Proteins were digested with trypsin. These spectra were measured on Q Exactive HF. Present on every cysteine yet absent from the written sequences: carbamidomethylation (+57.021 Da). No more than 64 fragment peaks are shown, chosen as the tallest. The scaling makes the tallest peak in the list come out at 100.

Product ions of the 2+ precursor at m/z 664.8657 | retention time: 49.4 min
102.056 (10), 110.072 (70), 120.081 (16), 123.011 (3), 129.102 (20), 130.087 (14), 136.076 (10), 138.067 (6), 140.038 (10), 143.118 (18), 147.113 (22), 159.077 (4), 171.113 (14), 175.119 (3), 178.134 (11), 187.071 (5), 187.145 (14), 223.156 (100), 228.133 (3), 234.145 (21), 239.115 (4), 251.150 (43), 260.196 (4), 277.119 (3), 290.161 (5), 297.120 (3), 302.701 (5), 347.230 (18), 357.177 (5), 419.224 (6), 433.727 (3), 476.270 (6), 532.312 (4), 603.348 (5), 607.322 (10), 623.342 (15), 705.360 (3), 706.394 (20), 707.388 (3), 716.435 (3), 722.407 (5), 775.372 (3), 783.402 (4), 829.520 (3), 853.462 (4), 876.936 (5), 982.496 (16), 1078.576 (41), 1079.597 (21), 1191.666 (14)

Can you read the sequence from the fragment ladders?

The precursor, m/z 664.8657 with charge state 2+, has neutral mass 1327.717 Da.

y series read C-terminus first; origin at water plus a proton (19.018):
y1 147.113: +128.095 = K
y2 234.145: +87.032 = S
y3 347.230: +113.085 = L/I
y4 476.270: +129.040 = E
y5 623.342: +147.072 = F
y6 722.407: +99.065 = V
y 1078.576: +356.169 = a gap (residues unknown)
y 1191.666: +113.090 = L/I
Between the last y ion and the whole peptide (MH+): 137.06 = H

b ladder as read from the N-terminus, with a proton (1.007) as the base:
b2 251.150: +250.143 = a gap, perhaps H + L/I
b 607.322: +356.172 = a gap (residues unknown)
b 706.394: +99.072 = V
b 853.462: +147.068 = F
b 982.496: +129.034 = E
Final b -> MH+ less water: 328.22 = a gap (residues unknown)

So far the sequence reads HL[gap 356.172]VFELSK, with masses in place of the unread parts. L stands for leucine or isoleucine, which have the same mass.

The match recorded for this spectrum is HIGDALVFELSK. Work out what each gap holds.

356.172 = GDAL (calculated 356.170)
Total: 1327.714 Da calculated, 1327.717 Da from the precursor.

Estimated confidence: confident, 99%
What each peak is: 102.06: Imm-E, 110.07: Imm-H, 120.08: Imm-F, 129.10: y1-H2O, 130.09: y1-NH3, 143.12: int(IG-CO), 147.11: y1, 159.08: int(DA-CO), 171.11: int(IG), 187.07: int(DA), 223.16: a2, 234.15: y2, 251.15: b2, 277.12: int(FE), 290.16: b3-H2O, 347.23: y3, 357.18: int(IGDA), 476.27: y4, 607.32: b6, 623.34: y5, 706.39: b7, 722.41: y6, 853.46: b8, 982.50: b9, 1078.58: y10, 1191.67: y11